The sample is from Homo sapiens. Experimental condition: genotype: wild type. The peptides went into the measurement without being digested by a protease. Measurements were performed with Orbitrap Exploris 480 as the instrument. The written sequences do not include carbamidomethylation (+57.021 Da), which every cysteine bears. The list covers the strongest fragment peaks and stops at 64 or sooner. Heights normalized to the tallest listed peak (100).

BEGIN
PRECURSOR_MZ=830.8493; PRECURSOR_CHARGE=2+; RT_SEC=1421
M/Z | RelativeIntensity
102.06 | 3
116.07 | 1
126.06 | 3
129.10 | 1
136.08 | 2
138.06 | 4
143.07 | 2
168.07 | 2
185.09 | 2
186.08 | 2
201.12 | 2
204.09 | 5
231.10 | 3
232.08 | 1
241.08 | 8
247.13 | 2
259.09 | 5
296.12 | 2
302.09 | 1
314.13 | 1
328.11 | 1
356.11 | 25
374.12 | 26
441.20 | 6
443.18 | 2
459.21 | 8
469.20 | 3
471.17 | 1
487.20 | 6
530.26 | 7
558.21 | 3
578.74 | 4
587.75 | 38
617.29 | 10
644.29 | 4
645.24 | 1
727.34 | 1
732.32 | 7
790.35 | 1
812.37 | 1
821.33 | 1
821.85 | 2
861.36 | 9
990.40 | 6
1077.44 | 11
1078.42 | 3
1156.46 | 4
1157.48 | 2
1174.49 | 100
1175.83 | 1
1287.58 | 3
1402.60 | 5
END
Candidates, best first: {"EEDLPSEEDSPREE": "99%"}
Formula: C66H101N17O33 | Calculated monoisotopic mass: 1659.6748 Da | Error: +5.6 ppm | Matched intensity: 86% | Bonds covered: 9 of 13 | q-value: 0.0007 | From protein: Carbonic anhydrase 9 (CA9, Q16790) | Residues: 62-75 | Protein's organism: Homo sapiens | Observed mass: 1659.684 Da
Matched peaks: y10 (1174.49); y10++ (587.75); b3 (374.12); b3-H2O (356.11); y9 (1077.44); y5 (617.29); y7 (861.36); a4 (459.21); b2-H2O (241.08); y6 (732.32); y4 (530.26); b4 (487.20); y8 (990.40); b2 (259.09); y12 (1402.60); y11++ (644.29); y10-H2O++ (578.74); b4-H2O (469.20); int(PSEED) (558.21); y11 (1287.58); a1 (102.06); a2 (231.10); parent-H2O++ (821.85); int(PSEE) (443.18); int(PS) (185.09); int(PSE-H2O) (296.12); int(PSE) (314.13); int(PSEEDS) (645.24)